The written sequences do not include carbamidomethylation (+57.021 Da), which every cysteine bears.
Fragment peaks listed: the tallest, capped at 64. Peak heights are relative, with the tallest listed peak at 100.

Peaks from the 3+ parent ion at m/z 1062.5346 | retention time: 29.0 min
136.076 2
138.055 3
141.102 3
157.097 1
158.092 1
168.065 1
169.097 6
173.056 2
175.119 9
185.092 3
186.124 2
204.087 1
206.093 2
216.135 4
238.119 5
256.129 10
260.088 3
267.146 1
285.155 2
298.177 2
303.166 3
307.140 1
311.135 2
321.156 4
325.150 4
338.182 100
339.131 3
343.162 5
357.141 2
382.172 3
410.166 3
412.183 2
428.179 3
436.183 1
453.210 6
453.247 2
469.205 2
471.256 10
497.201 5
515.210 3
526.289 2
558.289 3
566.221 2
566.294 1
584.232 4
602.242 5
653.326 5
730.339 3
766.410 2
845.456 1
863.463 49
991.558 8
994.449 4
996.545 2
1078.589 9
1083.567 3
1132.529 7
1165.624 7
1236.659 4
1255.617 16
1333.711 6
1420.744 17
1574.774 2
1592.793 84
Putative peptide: PGVDYTITVYAVTGRGDSPASSKPISIDYR, probability 90%
Calculated monoisotopic mass: 3184.6041 Da
Precursor mass error: -6.9 ppm
Share of listed intensity explained: 81%
Backbone bonds with an ion: 14 of 29
Protein: Fibronectin (FN1, Q28377)
Protein positions: 1601-1630
Taxon: Equus caballus
Observed mass: 3184.582 Da
Residues whose order the peaks leave open: P1-R15, G16-D17
Fragment assignments: 136.076: imm. Y | 141.102: internal PA-CO | 157.097: internal GV | 158.092: y1-NH3 | 169.097: internal PA | 173.056: internal GD | 175.119: y1 | 185.092: internal SP | 216.135: internal SK | 238.119: internal SPA-H2O | 256.129: internal SPA | 260.088: internal GDS | 285.155: internal SSK-H2O | 298.177: internal PIS | 303.166: internal SSK | 321.156: y2-NH3 | 338.182: y2 | 343.162: internal SPAS | 357.141: internal GDSP | 436.183: y3-NH3 | 453.210: y3 | 471.256: internal PASSK | 526.289: internal PISID | 566.294: y4 | 653.326: y5 | 766.410: y6 | 845.456: y7-H2O | 863.463: y7 | 991.558: y8 | 1078.589: y9 | 1165.624: y10 | 1236.659: y11 | 1333.711: y12 | 1420.744: y13 | 1574.774: y15-H2O | 1592.793: y15

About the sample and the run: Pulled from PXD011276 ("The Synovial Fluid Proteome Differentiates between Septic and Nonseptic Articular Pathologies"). Source organism: Equus caballus. The study profiles the equine synovial fluid proteome to find protein markers that separate septic from non-septic joint disease, and osteoarthritis from osteochondrosis. Synovial fluid from clinically diagnosed horses and from healthy abattoir joints was compared by label-free quantitative proteomics. The runs here cover the healthy, osteoarthritis and osteochondrosis groups. Conditions of this sample: material: synovial fluid; health: healthy; collection: post mortem, abattoir; extract: ProteoMiner low-abundance protein enrichment, on-bead tryptic digest. The enzyme used for digestion was trypsin. Source instrument: Q Exactive.